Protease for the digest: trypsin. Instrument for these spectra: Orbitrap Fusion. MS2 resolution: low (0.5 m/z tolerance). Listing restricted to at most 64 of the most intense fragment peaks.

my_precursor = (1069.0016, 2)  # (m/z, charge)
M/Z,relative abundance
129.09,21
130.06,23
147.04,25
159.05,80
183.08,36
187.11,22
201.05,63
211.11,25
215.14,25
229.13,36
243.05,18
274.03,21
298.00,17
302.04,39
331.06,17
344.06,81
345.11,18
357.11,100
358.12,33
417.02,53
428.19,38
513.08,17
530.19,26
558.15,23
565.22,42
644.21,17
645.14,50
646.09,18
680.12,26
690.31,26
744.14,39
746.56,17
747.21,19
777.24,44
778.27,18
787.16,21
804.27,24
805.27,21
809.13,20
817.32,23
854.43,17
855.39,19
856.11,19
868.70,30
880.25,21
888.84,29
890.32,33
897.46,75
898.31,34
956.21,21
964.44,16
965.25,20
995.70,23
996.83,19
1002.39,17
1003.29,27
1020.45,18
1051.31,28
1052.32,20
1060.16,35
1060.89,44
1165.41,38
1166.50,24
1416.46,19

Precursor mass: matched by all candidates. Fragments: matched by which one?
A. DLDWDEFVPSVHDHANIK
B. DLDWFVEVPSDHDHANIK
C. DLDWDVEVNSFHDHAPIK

It is C, DLDWDVEVNSFHDHAPIK. Compare the matched b and y ions: 11 for A, 8 for B and 20 for C.

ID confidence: confident
Peak assignments: y1-NH3 130.06 | y1 147.04 | Imm-W 159.05 | a2 201.05 | b2-H2O 211.11 | b2 229.13 | y2-NH3 243.05 | b3 344.06 | y3 357.11 | y3+i 358.12 | y4 428.19 | b4-NH3 513.08 | b4 530.19 | y5 565.22 | b5 645.14 | b5+i 646.09 | y6 680.12 | b6 744.14 | y14(2+) 804.27 | y7 817.32 | y15(2+) 897.46 | y8 964.44 | y17-H2O(2+) 1002.39 | y9 1051.31 | y9+i 1052.32 | prec-H2O(2+) 1060.16 | prec-NH3(2+) 1060.89 | y10 1165.41 | y10+i 1166.50